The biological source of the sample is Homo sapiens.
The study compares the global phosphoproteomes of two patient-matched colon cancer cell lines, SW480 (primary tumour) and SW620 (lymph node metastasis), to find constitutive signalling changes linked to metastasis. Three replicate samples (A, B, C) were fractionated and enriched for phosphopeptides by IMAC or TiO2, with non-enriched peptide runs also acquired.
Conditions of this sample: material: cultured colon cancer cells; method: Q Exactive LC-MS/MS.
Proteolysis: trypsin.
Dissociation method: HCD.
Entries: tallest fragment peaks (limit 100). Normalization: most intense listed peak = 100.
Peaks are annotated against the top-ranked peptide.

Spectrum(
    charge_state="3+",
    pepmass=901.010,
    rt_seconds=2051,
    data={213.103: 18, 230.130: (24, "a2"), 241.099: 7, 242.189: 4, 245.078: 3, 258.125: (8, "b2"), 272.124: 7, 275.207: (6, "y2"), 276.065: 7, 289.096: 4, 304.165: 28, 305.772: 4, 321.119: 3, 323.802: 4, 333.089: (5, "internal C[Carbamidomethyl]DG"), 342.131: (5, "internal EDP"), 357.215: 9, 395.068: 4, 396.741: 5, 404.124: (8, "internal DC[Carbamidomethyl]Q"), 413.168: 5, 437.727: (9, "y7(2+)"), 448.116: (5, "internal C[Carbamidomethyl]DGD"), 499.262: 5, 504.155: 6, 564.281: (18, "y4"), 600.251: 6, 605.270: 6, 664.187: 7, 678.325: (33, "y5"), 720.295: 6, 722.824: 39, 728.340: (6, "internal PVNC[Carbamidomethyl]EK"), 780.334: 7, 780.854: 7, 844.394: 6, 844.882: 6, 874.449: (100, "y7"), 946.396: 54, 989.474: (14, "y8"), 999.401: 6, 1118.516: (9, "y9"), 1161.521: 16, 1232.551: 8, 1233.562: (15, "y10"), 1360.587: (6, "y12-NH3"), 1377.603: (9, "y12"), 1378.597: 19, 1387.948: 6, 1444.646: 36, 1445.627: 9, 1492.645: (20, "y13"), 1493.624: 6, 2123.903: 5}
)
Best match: WAC[Carbamidomethyl]DGDTDC[Carbamidomethyl]QDGSDEDPVNC[Carbamidomethyl]EKK
P(correct): 90%
Calculated monoisotopic mass: 2700.0010 Da
Intensity explained: 44%
Species: Homo sapiens